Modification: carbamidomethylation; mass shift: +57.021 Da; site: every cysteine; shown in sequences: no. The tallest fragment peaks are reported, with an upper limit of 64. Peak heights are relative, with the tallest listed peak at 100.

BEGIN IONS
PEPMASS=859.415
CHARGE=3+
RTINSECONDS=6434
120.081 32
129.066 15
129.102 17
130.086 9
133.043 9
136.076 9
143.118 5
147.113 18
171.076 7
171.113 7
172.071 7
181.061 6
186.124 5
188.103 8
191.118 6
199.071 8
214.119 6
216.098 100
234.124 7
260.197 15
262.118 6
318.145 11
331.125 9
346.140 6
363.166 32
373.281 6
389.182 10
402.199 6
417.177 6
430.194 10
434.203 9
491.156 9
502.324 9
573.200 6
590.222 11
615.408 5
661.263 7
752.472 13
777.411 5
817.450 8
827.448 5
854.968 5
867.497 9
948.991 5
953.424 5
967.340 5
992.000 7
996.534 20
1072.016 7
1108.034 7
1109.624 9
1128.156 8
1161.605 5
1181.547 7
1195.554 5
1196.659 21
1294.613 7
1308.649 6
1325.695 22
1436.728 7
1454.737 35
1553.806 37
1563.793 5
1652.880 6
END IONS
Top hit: TNFACSENVVEESIEDHIEILK
ID confidence: high, 90%
Modified residues: only the fixed ones; Theoretical neutral mass: 2575.2112 Da; Backbone bonds with an ion: 18 of 21; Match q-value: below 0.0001; Protein: Lysosomal-trafficking regulator (LOC113497450, A0A7E5VWT8); Position in protein: 925-946; Observed mass: 2575.223 Da
Annotated peaks: 120.081 = F immonium, 129.102 = y1-H2O, 130.086 = y1-NH3, 133.043 = C(cam) immonium, 147.113 = y1, 186.124 = int NV-CO, 188.103 = a2, 199.071 = b2-NH3, 214.119 = int NV, 216.098 = b2, 234.124 = int NF-CO, 260.197 = y2, 262.118 = int NF, 331.125 = int SEN, 346.140 = b3-NH3, 363.166 = b3, 373.281 = y3, 417.177 = b4-NH3, 430.194 = int SENV, 434.203 = b4, 491.156 = int CSEN, 502.324 = y4, 615.408 = y5, 752.472 = y6, 777.411 = y13++, 867.497 = y7, 992.000 = y17++, 996.534 = y8, 1072.016 = y18++, 1109.624 = y9, 1196.659 = y10, 1325.695 = y11, 1436.728 = y12-H2O, 1454.737 = y12, 1553.806 = y13, 1652.880 = y14

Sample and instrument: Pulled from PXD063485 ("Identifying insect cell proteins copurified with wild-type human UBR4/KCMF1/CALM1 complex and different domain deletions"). The sample originates from Trichoplusia ni. Experimental condition: strain: High Five cells; material: purified recombinant human UBR4/KCMF1/CALM1 complex with copurified insect proteins; extract: HisTrap affinity and size-exclusion purification. Proteins were cut into peptides with trypsin. Which instrument and fragmentation? Orbitrap Exploris 480 and HCD.